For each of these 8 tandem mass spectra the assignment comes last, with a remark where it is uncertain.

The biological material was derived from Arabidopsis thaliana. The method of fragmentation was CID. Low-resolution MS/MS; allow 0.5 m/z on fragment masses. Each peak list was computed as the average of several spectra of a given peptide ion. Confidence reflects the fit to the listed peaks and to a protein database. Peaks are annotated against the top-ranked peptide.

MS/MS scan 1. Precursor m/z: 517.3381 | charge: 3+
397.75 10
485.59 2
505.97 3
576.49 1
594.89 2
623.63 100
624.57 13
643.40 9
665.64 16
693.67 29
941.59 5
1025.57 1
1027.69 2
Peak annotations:
| m/z | ion |
|---|---|
| 397.75 | b(2)^2 |
| 594.89 | y(8)^2 |
| 643.40 | y(6) |
Potential peptides: {"[+304.2054]-GK[+304.2054]LNGIALR": 0.90}
Molecular formula: C55[13C]14H124N20[15N]2O17

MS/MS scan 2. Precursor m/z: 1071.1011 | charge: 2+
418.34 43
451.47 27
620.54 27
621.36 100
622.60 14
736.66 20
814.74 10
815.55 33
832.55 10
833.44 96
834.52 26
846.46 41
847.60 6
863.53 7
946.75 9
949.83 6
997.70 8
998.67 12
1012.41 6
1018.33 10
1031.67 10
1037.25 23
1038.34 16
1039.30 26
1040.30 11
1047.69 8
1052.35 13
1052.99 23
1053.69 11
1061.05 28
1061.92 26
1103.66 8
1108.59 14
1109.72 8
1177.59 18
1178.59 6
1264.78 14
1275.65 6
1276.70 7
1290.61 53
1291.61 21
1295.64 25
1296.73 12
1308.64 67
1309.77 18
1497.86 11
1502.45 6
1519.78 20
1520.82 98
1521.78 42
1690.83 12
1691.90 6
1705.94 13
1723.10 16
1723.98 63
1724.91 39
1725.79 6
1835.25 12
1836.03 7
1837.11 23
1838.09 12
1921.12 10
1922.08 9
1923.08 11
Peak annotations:
| m/z | ion |
|---|---|
| 418.34 | b(1) |
| 451.47 | y(1) |
| 621.36 | y(3) |
| 736.66 | y(4) |
| 815.55 | y(5)-H2O |
| 833.44 | y(5) |
| 834.52 | y(5) isotope |
| 846.46 | b(5) |
| 847.60 | b(5) isotope |
| 946.75 | y(6) |
| 1047.69 | y(7) |
| 1177.59 | b(8)-H2O |
| 1178.59 | b(8)-H2O isotope |
| 1290.61 | b(9)-H2O |
| 1291.61 | b(9)-H2O isotope |
| 1295.64 | y(9) |
| 1296.73 | y(9) isotope |
| 1308.64 | b(9) |
| 1309.77 | b(9) isotope |
| 1497.86 | y(11) |
| 1520.82 | b(11) |
| 1521.78 | b(11) isotope |
| 1690.83 | b(13) |
| 1691.90 | b(13) isotope |
| 1705.94 | y(13)-H2O |
| 1723.98 | y(13) |
| 1724.91 | y(13) isotope |
Potential peptides: {"[+304.2054]-LPESDFTTLPN[+0.9840]GLK[+304.2054]": 0.99}
Molecular formula: C83[13C]14H157N21[15N]2O30

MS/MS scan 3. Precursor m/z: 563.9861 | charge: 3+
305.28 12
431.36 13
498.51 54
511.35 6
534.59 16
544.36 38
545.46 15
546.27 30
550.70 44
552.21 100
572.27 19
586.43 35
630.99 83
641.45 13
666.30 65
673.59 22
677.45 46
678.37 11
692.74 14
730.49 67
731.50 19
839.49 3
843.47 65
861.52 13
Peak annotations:
| m/z | ion |
|---|---|
| 431.36 | b(6)^2 |
| 511.35 | y(5)-H2O |
| 572.27 | b(10)-H2O^2 |
| 586.43 | y(6) |
| 630.99 | b(11)^2 |
| 666.30 | b(12)^2 |
| 673.59 | y(7) |
| 677.45 | b(4) |
| 678.37 | b(4) isotope |
| 730.49 | y(8) |
| 731.50 | y(8) isotope |
| 843.47 | b(6)-H2O |
| 861.52 | b(6) |
Potential peptides: {"[+304.2054]-LSGDPSVGSGVAALR": 0.90}
Molecular formula: C65[13C]7H124N21[15N]O24

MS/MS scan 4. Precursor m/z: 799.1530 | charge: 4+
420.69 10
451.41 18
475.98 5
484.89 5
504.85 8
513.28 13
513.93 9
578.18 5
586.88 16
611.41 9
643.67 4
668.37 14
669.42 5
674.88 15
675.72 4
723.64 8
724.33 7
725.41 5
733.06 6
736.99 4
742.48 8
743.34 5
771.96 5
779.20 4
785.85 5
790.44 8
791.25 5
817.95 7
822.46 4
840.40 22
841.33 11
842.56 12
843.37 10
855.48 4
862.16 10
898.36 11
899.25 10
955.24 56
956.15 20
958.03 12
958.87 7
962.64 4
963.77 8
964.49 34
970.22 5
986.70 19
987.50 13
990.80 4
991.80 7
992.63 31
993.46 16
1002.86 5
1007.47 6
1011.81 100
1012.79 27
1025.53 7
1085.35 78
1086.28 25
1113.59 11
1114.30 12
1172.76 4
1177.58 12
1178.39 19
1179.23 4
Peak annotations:
| m/z | ion |
|---|---|
| 420.69 | y(5)^2 |
| 451.41 | y(1) |
| 484.89 | y(6)^2 |
| 513.28 | y(7)^2 |
| 586.88 | y(8)^2 |
| 611.41 | y(2) |
| 668.37 | y(3) |
| 669.42 | y(3) isotope |
| 733.06 | b(10)^2 |
| 790.44 | b(11)^2 |
| 822.46 | y(5)-H2O |
| 840.40 | y(5) |
| 841.33 | y(5) isotope |
| 898.36 | b(13)^2 |
| 955.24 | b(14)^2 |
| 1007.47 | y(7)-H2O |
| 1011.81 | b(15)^2 |
| 1025.53 | y(7) |
| 1085.35 | b(16)^2 |
| 1113.59 | b(17)^2 |
| 1172.76 | y(8) |
| 1177.58 | b(18)^2 or b(8)-H2O |
Potential peptides: {"[+304.2054]-SQIC[+57.0215]MVGDRLDTDILFGQN[+0.9840]GGC[+57.0215]K[+304.2054]": 0.95}
Molecular formula: C120[13C]14H221N37[15N]2O44S3

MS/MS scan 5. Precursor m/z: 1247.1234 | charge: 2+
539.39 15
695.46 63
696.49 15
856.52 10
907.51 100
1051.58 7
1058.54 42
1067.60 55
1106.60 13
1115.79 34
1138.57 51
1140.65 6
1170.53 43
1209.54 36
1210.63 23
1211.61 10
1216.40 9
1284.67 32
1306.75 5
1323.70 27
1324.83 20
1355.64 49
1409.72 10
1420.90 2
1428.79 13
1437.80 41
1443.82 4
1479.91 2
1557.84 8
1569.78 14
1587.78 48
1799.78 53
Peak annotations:
| m/z | ion |
|---|---|
| 539.39 | b(2) |
| 695.46 | y(3) |
| 696.49 | y(3) isotope |
| 907.51 | y(5) |
| 1067.60 | y(6) |
| 1138.57 | y(7) |
| 1170.53 | b(8) |
| 1209.54 | y(8) |
| 1210.63 | y(8) isotope |
| 1284.67 | b(9) |
| 1306.75 | y(9)-NH3 |
| 1323.70 | y(9) |
| 1324.83 | y(9) isotope |
| 1355.64 | b(10) |
| 1409.72 | b(11)-NH3 |
| 1569.78 | b(12)-NH3 |
Potential peptides: {"[+304.2054]-YAGC[+57.0215]VSDLNAAC[+57.0215]PDMLK[+304.2054]": 0.90}
Molecular formula: C92[13C]14H173N27[15N]2O33S3

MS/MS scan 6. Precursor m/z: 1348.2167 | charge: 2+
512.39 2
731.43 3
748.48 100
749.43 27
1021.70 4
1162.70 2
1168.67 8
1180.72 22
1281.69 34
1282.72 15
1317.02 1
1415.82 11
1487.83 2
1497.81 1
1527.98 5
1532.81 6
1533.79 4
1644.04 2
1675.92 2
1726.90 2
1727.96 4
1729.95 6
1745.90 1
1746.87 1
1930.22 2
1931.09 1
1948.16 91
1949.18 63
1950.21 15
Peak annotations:
| m/z | ion |
|---|---|
| 731.43 | y(7)-NH3 |
| 748.48 | y(7) |
| 749.43 | y(7) isotope |
| 1021.70 | b(6) |
| 1162.70 | y(8)-H2O |
| 1168.67 | b(7) |
| 1180.72 | y(8) |
| 1281.69 | b(8) |
| 1282.72 | b(8) isotope |
| 1487.83 | a(10) |
| 1497.81 | b(10)-H2O |
| 1527.98 | y(11) |
| 1930.22 | b(11)-H2O |
| 1948.16 | b(11) |
| 1949.18 | b(11) isotope |
Potential peptides: {"[+304.2054]-Q[+0.9840]VQC[+57.0215]ISFIAYK[+304.2054]PPSFTEA": 0.55, "[+304.2054]-QVQ[+0.9840]C[+57.0215]ISFIAYK[+304.2054]PPSFTEA": 0.35}

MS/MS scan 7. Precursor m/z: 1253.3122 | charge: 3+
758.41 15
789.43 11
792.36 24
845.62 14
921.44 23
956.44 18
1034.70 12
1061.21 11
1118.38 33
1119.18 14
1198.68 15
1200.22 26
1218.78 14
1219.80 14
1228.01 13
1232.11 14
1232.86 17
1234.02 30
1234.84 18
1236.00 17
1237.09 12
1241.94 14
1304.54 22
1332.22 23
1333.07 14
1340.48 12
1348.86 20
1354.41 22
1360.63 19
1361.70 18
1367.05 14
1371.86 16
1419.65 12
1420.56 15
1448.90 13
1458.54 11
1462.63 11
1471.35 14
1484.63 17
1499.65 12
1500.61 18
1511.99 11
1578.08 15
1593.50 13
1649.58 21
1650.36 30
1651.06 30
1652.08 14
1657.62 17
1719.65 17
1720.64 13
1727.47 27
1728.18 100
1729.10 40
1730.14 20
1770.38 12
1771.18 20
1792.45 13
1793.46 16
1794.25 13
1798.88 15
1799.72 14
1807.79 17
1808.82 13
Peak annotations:
| m/z | ion |
|---|---|
| 789.43 | b(11)^2 |
| 792.36 | y(5) |
| 921.44 | y(6) |
| 1034.70 | y(16)^2 |
| 1061.21 | b(16)^2 |
| 1118.38 | b(17)^2 |
| 1218.78 | b(8) |
| 1348.86 | y(21)^2 |
| 1360.63 | y(10) |
| 1361.70 | y(10) isotope |
| 1448.90 | y(23)^2 |
| 1499.65 | y(24)^2 |
| 1649.58 | y(26)^2 |
| 1650.36 | b(25)^2 |
| 1792.45 | b(27)^2 |
Potential peptides: {"[+304.2054]-GVNWTSIRPVYIYGPLNYNPVEEWFFHR": 0.99}
Molecular formula: C173[13C]7H253N44[15N]O44

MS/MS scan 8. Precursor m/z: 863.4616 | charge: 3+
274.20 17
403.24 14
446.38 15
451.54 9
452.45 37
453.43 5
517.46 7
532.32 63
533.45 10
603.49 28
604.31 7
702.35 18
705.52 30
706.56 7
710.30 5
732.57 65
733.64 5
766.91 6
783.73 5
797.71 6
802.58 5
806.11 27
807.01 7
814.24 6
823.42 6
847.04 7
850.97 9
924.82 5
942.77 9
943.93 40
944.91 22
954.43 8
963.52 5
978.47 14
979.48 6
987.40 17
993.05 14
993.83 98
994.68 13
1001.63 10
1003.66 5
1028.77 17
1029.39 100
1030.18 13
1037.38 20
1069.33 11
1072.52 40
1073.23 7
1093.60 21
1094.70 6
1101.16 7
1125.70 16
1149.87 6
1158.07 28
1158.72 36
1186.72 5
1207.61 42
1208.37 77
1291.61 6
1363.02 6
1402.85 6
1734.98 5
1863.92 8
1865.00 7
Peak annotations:
| m/z | ion |
|---|---|
| 274.20 | y(2) |
| 403.24 | y(3) |
| 452.45 | b(1) |
| 453.43 | b(1) isotope |
| 532.32 | y(4) |
| 533.45 | y(4) isotope |
| 603.49 | y(5) |
| 604.31 | y(5) isotope |
| 702.35 | y(6) |
| 705.52 | b(4) |
| 706.56 | b(4) isotope |
| 732.57 | b(11)^2 |
| 802.58 | b(5) |
| 806.11 | b(12)^2 |
| 942.77 | y(16)^2 |
| 943.93 | b(14)^2 |
| 978.47 | y(8) |
| 979.48 | y(8) isotope |
| 993.83 | b(15)^2 |
| 1029.39 | b(16)^2 |
| 1069.33 | y(19)^2 |
| 1093.60 | b(17)^2 |
| 1125.70 | y(9) |
| 1158.07 | b(18)^2 |
| 1186.72 | b(9) |
| 1207.61 | b(19)^2 |
| 1402.85 | y(11) |
Potential peptides: {"[+304.2054]-FPGVPGDLVNYFLYVAEEVR": 0.99}
Molecular formula: C116[13C]7H182N27[15N]O33